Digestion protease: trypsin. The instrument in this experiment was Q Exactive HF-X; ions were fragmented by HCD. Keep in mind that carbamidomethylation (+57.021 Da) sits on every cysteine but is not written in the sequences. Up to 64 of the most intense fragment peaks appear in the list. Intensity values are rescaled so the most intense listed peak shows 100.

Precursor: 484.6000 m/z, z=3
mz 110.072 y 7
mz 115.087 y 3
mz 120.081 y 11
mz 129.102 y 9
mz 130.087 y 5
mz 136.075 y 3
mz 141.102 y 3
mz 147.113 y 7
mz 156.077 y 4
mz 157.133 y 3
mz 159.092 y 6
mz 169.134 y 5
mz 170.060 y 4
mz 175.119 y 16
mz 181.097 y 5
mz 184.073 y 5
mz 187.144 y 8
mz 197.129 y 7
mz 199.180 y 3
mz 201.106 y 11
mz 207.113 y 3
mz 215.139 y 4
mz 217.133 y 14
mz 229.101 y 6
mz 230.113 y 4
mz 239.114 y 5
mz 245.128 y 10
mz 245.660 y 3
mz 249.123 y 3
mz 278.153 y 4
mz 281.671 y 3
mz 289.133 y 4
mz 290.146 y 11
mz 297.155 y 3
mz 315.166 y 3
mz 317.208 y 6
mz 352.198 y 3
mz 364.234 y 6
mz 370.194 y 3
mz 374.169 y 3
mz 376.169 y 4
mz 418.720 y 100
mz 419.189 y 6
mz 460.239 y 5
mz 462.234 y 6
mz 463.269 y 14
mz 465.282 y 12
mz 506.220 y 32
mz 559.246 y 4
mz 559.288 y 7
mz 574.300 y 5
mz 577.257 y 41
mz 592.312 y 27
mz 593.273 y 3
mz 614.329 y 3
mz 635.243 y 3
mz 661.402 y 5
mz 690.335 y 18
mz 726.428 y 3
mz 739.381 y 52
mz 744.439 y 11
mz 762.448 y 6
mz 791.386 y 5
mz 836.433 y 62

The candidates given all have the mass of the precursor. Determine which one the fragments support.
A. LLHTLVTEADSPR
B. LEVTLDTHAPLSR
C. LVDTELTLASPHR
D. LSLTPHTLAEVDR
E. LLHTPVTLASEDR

It is E, LLHTPVTLASEDR. b and y ions matched to peaks: 3 for A, 1 for B, 1 for C, 2 for D and 13 for E.

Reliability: 0.99
Labelled peaks:
- 175.119: y1
- 290.146: y2
- 419.189: y3
- 506.220: y4
- 577.257: y5
- 289.133: y5²⁺
- 690.335: y6
- 791.386: y7
- 364.234: b3
- 465.282: b4
- 281.671: b5²⁺
- 661.402: b6
- 762.448: b7
- 559.246: y5-H2O
- 744.439: b7-H2O
- 199.180: a2
- 352.198: internal LHT
- 110.072: Imm-H